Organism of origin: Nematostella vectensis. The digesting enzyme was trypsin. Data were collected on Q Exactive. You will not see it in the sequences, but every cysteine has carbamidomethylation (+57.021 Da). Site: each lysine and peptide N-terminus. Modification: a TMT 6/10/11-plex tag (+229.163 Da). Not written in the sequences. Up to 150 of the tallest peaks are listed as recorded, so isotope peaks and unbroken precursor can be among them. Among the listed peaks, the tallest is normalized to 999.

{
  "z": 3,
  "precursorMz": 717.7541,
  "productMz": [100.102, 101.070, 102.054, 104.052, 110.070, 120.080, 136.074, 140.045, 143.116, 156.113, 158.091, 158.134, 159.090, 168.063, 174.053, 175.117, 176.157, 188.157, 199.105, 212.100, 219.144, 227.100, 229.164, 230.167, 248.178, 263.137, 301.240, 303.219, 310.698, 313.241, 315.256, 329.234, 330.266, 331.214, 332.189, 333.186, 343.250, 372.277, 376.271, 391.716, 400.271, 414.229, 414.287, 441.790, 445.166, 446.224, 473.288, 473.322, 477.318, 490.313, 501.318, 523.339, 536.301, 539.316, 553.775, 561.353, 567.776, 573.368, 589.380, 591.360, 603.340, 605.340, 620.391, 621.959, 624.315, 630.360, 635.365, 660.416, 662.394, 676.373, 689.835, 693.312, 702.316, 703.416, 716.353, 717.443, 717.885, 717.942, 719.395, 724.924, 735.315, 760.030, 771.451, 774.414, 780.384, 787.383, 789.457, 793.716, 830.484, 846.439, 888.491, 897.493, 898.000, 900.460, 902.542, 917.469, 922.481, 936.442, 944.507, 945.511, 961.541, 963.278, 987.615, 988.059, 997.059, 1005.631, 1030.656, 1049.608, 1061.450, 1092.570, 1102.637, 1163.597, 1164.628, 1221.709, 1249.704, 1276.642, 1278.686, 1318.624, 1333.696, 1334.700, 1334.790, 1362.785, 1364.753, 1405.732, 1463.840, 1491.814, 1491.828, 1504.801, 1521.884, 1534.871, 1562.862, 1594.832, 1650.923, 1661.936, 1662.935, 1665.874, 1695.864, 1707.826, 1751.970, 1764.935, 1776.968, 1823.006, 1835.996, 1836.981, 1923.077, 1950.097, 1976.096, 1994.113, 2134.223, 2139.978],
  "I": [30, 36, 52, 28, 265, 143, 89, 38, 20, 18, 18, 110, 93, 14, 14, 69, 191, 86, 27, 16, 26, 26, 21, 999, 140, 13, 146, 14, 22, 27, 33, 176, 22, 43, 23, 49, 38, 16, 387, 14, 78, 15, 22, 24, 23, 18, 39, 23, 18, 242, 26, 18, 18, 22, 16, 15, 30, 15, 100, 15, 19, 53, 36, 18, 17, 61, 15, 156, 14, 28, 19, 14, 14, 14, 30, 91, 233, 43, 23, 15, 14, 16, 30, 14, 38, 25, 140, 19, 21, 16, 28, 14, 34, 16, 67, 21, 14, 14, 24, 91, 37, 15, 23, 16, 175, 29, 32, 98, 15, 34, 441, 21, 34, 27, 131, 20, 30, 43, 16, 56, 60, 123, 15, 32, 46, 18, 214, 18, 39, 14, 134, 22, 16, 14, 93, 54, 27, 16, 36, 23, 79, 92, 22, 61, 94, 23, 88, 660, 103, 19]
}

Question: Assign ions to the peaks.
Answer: 102.054 = immonium E | 120.080 = immonium F | 230.167 = tag ion | 301.240 = a1 | 329.234 = b1 | 372.277 = a2 | 376.271 = y1 | 400.271 = b2 | 473.288 = y2-NH3 | 473.322 = a3 | 490.313 = y2 | 501.318 = b3 | 589.380 = y3 | 630.360 = b4 | 660.416 = y4 | 771.451 = y5-H2O | 789.457 = y5 | 888.491 = b12(2+) | 902.542 = y6 | 987.615 = b5 | 1049.608 = y7 | 1102.637 = b6 | 1164.628 = y8 | 1221.709 = a7 | 1249.704 = b7 | 1334.790 = a8 | 1362.785 = b8 | 1463.840 = a9 | 1491.828 = b9 | 1521.884 = y9 | 1534.871 = a10 | 1562.862 = b10 | 1650.923 = y10 | 1661.936 = b11 | 1751.970 = y11 | 1823.006 = y12

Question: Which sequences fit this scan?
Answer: VATEKDFLEAVNK
Assignment confidence: firm, 99%

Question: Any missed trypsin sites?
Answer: Yes, 1: after K5.

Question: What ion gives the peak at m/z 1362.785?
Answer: The ion observed at m/z 1362.785 is b8. It represents the first 8 residues (VATEKDFL), charge 1+.

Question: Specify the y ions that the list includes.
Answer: y1, y2, y3, y4, y5, y6, y7, y8, y9, y10, y11 and y12.